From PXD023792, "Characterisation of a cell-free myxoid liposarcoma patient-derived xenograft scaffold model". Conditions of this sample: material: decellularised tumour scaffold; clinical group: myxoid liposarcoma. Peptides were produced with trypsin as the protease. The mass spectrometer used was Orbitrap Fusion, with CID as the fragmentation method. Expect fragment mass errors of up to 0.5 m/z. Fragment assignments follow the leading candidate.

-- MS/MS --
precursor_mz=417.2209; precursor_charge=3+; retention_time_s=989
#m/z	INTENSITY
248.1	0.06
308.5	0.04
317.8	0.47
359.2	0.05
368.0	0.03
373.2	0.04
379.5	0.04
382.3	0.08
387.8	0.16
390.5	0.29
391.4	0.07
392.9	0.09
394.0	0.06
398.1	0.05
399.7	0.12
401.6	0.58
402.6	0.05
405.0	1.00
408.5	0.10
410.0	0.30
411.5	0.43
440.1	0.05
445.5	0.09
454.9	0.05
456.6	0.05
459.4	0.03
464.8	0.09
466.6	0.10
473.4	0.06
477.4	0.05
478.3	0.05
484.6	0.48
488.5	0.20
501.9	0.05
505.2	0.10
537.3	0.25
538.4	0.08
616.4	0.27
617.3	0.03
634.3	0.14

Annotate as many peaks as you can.
440.1,y3 +QHR
537.3,y4 +P
634.3,y5 +P
317.8,y5^2+
359.2,b1 +[TMT6plex]-E
616.4,b3 +EQ
411.5,p-18^3+
617.3,b3 isotope

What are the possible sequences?
[TMT6plex]-EEQPPQHR
ID confidence: 99%

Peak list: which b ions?
b1 and b3.

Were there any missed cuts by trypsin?
None present.

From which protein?
Integral membrane protein 2C (ITM2C, Q9NQX7), residues 41 to 48.